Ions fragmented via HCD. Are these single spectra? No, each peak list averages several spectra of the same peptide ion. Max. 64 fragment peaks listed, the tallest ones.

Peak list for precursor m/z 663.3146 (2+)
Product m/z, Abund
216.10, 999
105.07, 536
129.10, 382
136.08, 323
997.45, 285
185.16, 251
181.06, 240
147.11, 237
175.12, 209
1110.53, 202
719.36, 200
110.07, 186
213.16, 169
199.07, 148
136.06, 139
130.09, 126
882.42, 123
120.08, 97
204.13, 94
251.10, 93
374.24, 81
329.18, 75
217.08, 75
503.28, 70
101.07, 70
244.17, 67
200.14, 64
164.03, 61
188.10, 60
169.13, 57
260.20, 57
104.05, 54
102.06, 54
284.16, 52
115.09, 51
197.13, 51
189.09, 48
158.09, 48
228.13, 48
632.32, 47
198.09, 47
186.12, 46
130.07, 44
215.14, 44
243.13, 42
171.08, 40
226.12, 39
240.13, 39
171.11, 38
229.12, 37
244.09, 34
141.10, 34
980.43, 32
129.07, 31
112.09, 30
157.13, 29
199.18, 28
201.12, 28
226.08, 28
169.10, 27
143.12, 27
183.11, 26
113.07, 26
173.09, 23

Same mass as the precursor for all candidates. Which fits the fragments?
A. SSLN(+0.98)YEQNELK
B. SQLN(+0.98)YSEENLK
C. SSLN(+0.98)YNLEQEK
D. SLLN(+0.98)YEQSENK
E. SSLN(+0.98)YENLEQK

B, that is, SQLN(+0.98)YSEENLK.

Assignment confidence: 99%
Marked peaks: 216.10: b2+ | 129.10: y1-H2O+ | 136.08: imm Y | 997.45: y8+ | 147.11: y1+ | 1110.53: y9+ | 719.36: y6+ | 199.07: b2-NH3+ | 130.09: y1-NH3+ | 882.42: y7+ | 251.10: internal YS | 374.24: y3+ | 329.18: b3+ | 217.08: internal SE | 503.28: y4+ | 101.07: imm Q | 200.14: internal NL-CO | 188.10: a2+ | 260.20: y2+ | 102.06: imm E | 189.09: internal SE-CO | 228.13: internal NL | 632.32: y5+ | 198.09: b2-H2O+ | 229.12: internal LN(+0.98) | 244.09: internal EN | 980.43: y8-NH3+ | 201.12: internal LN(+0.98)-CO | 226.08: internal EN-H2O